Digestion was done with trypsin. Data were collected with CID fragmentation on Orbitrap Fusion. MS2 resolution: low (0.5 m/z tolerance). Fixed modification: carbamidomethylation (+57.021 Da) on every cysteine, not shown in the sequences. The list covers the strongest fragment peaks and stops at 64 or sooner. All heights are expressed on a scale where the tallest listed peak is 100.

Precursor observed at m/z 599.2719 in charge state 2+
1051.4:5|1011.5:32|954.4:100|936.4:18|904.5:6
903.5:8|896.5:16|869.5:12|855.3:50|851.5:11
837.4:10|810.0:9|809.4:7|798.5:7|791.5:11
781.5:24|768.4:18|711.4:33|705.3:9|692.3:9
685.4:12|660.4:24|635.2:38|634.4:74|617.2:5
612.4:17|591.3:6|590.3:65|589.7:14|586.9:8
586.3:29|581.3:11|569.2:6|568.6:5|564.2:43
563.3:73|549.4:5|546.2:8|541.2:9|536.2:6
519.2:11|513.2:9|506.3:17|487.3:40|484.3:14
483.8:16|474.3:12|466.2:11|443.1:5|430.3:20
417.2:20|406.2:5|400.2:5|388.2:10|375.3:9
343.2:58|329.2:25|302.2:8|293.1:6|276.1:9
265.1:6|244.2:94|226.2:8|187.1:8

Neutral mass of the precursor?
First m/z − 1.00728, then × 2: 1196.529 Da.

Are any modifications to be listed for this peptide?
No modification to report.

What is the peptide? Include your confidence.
{"ADDDFAGYVPK": 0.99}

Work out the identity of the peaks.
y2 244.2, y3 343.2, y4 506.3, y5 563.3, y6 634.4, y7 781.5, y8 896.5, y9 1011.5, b2 187.1, b3 302.2, b4 417.2, b7 692.3, b8 855.3, b9 954.4, b10 1051.4, y2-H2O 226.2, b4-NH3 400.2, b5-H2O 546.2, b6-H2O 617.2, b8-H2O 837.4, b9-H2O 936.4, a5 536.2, precursor-H2O 2+ 590.3

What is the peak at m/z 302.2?
m/z 302.2: b3, the first 3 residues (ADD), charge 1+.